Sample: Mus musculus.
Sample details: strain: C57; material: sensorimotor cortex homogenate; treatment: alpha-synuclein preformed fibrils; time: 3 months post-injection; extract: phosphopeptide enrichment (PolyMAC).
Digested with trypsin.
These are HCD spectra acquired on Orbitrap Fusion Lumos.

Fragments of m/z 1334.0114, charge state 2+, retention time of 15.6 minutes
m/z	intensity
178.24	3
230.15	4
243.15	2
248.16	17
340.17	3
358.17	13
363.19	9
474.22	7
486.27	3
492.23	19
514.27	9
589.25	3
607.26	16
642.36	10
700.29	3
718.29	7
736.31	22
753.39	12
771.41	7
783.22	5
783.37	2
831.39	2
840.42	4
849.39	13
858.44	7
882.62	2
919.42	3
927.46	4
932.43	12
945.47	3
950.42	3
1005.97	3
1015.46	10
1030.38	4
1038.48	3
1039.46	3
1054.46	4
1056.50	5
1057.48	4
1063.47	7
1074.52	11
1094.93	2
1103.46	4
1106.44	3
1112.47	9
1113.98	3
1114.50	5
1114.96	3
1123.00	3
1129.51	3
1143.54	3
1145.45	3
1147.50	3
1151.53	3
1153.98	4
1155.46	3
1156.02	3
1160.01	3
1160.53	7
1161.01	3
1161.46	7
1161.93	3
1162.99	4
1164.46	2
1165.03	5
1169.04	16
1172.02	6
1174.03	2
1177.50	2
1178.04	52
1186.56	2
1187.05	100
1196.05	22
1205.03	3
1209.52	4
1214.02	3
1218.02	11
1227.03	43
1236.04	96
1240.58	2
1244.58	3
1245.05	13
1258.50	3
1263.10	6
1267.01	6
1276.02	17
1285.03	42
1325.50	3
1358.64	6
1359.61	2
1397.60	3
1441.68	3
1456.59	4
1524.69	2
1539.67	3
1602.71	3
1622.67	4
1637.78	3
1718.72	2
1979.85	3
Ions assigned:
  248.16 y2 +TK
  363.19 y3 +D
  492.23 y4 +E
  607.26 y5 +D
  736.31 y6 +E
  849.39 y7 +I
  243.15 b2 +KN
  358.17 b3 +D
  514.27 b5 +GV
  642.36 b6 +K
  771.41 b7 +E
  858.44 b8 +S
  945.47 b9 +S
  1074.52 b10 +E
  1456.59 b13 +S[Phospho]TN
  230.15 y2-H2O
  474.22 y4-H2O
  589.25 y5-H2O
  718.29 y6-H2O
  831.39 y7-H2O
  932.43 y8-H3PO4
  1106.44 y19-H3PO4++
  340.17 b3-H2O
  753.39 b7-H2O
  840.42 b8-H2O
  927.46 b9-H2O
  1056.50 b10-H2O
  1057.48 b10-NH3
  1143.54 b11-H3PO4
  1244.58 b12-H3PO4
  1358.64 b13-H3PO4
  1161.46 b20-H3PO4++
  486.27 a5
  1285.03 precursor-H3PO4++
  1325.50 precursor-NH3++
Call: KNDGVKESSES[Phospho]TNT[Phospho]T[Phospho]IEDEDTK
Conf.: 80%
Next best: KNDGVKESSEST[Phospho]NT[Phospho]T[Phospho]IEDEDTK - 15%
These differ only in where the modification sits.
Source protein: Calcium/calmodulin-dependent protein kinase type II subunit alpha (Camk2a, P11798); Position in protein: 323-344; Organism: Mus musculus; Precursor neutral mass: 2666.008 Da